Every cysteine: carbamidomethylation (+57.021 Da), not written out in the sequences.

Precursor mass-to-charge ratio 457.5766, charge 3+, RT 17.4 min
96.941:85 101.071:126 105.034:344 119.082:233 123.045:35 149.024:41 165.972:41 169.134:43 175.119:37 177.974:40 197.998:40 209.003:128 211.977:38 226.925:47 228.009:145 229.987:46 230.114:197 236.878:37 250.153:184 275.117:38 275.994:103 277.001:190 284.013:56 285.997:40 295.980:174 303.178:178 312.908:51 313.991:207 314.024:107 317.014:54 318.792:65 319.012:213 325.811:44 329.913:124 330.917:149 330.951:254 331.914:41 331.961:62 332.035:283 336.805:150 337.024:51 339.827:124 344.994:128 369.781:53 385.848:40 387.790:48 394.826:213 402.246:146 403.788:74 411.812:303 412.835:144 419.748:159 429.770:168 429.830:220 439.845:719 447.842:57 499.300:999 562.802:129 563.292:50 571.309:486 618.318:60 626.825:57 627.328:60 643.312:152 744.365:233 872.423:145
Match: TQTRQEQPVAGR
ID confidence: 99%
Precursor error: +1.3 ppm; Backbone bonds with an ion: 6 of 11; Organism: Trypanosoma cruzi; Neutral mass: 1369.708 Da
Matched peaks: y1 175.119 | y3 303.178 | y4 402.246 | y5 499.300 | y5^2+ 250.153 | y10^2+ 571.309 | b2 230.114 | b6 744.365 | b7 872.423 | y11-NH3^2+ 626.825 | imm Q 101.071 | y11-NH3^2+ iso1 627.328

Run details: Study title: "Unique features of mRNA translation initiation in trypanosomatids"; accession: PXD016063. Species listed for the study: Leishmania tarentolae and Trypanosoma cruzi strain CL Brener. Proteins precipitated with ammonium acetate in methanol, trypsin digested, analysed by nanoLC-MS/MS on a Q Exactive Plus with EASY-nLC 1000. Proteins were subjected to digestion with trypsin.